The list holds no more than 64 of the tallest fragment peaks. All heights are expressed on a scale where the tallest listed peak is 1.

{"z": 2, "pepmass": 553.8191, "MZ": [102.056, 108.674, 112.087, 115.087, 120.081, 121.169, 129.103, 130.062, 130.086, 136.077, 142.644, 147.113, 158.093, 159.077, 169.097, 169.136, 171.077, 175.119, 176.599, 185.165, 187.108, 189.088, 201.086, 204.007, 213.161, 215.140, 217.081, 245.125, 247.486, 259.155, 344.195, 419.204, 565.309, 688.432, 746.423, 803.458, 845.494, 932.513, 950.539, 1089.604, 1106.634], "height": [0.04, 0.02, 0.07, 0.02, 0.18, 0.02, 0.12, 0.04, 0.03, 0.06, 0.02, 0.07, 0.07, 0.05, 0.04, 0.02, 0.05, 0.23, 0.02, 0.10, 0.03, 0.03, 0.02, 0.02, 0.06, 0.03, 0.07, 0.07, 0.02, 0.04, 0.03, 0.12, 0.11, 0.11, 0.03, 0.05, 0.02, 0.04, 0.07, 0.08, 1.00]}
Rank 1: RFDLTLVSR, 99%
Precursor mass error: -0.7 ppm; Explained intensity: 63%; Cleavages seen: 6 of 8; Order not shown by the fragments: L4-L6
Annotated peaks: imm. R-NH3 (112.087), imm. F (120.081), y1-NH3 (158.093), y1 (175.119), y2-NH3 (245.125), y3-NH3 (344.195), b3 (419.204), y6 (688.432), b6 (746.423), y7 (803.458), b7 (845.494), b8 (932.513), y8 (950.539), parent (1106.634)

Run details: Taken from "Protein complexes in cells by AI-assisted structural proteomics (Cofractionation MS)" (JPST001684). Organism: Bacillus subtilis subsp. subtilis str. 168. Recorded for this sample: strain: 168. Enzymatic digestion was performed using trypsin. Instrument for these spectra: Q Exactive.